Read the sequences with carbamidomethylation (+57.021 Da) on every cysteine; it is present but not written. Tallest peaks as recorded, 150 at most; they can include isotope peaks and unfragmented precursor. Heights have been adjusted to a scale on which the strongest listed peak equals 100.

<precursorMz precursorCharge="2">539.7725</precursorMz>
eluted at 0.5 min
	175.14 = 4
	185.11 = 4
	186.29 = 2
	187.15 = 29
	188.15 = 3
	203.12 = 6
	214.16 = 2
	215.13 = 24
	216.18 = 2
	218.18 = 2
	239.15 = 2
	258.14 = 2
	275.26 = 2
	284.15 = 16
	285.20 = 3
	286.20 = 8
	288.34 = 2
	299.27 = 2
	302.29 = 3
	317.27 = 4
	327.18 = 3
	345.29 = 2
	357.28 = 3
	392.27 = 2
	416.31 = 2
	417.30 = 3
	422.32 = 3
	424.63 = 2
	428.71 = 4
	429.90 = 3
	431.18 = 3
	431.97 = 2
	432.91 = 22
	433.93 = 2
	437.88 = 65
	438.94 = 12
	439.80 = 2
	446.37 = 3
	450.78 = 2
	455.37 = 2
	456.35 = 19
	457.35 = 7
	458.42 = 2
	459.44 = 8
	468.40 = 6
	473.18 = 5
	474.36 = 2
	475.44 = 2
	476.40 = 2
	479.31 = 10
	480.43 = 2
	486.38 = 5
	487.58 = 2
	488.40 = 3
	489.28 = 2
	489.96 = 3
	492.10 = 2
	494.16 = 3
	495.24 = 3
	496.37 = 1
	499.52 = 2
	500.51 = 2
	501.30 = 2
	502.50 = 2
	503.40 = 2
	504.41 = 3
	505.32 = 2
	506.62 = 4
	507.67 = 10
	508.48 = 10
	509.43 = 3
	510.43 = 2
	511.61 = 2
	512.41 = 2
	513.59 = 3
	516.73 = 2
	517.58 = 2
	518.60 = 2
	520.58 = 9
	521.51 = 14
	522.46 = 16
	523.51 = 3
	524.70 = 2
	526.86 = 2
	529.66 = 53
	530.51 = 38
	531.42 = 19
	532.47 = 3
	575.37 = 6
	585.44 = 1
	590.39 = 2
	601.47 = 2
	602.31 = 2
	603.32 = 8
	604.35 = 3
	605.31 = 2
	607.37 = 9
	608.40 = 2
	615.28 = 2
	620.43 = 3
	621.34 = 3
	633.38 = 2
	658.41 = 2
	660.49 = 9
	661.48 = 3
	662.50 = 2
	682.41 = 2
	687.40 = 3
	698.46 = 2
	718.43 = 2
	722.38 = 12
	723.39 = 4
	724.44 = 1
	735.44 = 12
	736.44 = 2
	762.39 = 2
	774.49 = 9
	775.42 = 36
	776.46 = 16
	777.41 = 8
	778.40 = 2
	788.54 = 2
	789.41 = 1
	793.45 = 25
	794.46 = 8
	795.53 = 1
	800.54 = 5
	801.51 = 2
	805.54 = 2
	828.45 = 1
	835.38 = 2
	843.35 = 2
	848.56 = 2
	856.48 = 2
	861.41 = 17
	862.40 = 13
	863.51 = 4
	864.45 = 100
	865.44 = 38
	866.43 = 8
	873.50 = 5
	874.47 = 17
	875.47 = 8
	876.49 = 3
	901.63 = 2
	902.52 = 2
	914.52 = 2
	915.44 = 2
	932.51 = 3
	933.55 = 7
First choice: TLAAM[Oxidation]EEVAK - almost certain
Mods: oxidation on M5
Formula: C45H79N11O17S
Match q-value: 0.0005
Neutral mass: 1077.530 Da
Annotation: y8 at 864.45, y8 M+1 at 865.44, a2 at 187.15, y7 at 793.45, b2 at 215.13, y8++ at 432.91, b8 at 861.41, y6 at 722.38, b3 at 286.20, y7 M+1 at 794.46, y5 at 575.37, y6 M+1 at 723.39, y3 at 317.27, b4 at 357.28, y4 at 446.37, b9 at 932.51, b7 at 762.39, y2 at 218.18, b6 at 633.38, b9-H2O at 914.52

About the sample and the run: The study profiles the proteome of Salmonella enterica serovar Typhimurium cells infected with the giant phage SPN3US. It compares them with an uninfected culture at 20 minutes post infection. Each sample's gel lane was cut into six slices that were analysed separately. Cleavage enzyme: trypsin. The mass spectrometer was LTQ Orbitrap Velos. Fragment tolerance: 0.5 m/z.